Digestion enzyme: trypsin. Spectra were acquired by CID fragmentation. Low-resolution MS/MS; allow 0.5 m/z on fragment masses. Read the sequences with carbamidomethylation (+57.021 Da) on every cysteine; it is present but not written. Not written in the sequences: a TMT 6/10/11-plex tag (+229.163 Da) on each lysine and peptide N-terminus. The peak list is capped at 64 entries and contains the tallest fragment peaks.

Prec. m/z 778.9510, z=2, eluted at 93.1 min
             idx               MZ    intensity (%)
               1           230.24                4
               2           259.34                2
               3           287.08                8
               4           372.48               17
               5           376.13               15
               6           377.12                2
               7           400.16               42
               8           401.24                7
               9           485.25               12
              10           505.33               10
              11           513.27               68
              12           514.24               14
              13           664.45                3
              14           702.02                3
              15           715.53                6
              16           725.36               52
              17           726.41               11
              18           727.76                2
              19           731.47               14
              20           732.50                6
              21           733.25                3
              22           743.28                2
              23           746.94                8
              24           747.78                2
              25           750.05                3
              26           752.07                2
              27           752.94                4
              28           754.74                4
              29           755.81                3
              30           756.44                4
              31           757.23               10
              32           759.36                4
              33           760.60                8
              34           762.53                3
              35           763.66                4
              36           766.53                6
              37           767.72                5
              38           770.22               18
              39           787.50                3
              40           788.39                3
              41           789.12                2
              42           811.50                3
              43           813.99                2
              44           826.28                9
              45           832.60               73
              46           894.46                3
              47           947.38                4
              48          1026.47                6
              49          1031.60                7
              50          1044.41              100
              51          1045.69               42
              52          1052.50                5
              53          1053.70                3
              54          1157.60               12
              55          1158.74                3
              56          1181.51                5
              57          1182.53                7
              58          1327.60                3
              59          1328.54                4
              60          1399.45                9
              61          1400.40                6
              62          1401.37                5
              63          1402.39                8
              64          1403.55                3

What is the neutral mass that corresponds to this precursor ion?
1555.887 Da. Working: subtract the proton mass 1.00728 from the m/z, then multiply by 2.

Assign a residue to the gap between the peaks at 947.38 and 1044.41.
Difference 97.03, in line with proline (P) (residue mass 97.05).

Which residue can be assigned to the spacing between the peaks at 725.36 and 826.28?
The peaks are 100.92 apart, matching threonine (T) with residue mass 101.05.

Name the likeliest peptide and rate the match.
GLIPDTPEEK
ID confidence: 99%

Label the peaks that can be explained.
| m/z | ion |
|---|---|
| 287.08 | b(1) |
| 376.13 | y(1) |
| 377.12 | y(1) iso1 |
| 400.16 | b(2) |
| 401.24 | b(2) iso1 |
| 485.25 | a(3) |
| 505.33 | y(2) |
| 513.27 | b(3) |
| 514.24 | b(3) iso1 |
| 725.36 | b(5) |
| 726.41 | b(5) iso1 |
| 731.47 | y(4) |
| 732.50 | y(4) iso1 |
| 826.28 | b(6) |
| 832.60 | y(5) |
| 947.38 | y(6) |
| 1026.47 | y(7)-H2O |
| 1044.41 | y(7) |
| 1052.50 | b(8) |
| 1053.70 | b(8) iso1 |
| 1157.60 | y(8) |
| 1158.74 | y(8) iso1 |
| 1181.51 | b(9) |

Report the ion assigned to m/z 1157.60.
You are looking at y(8) at m/z 1157.60, which corresponds to the last 8 residues (IPDTPEEK), charge 1+.

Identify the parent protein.
Serine racemase (Srr, Q9QZX7, Mus musculus), residues 66 to 75.

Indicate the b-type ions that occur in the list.
b1, b2, b3, b5, b6, b8 and b9.

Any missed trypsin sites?
No missed sites.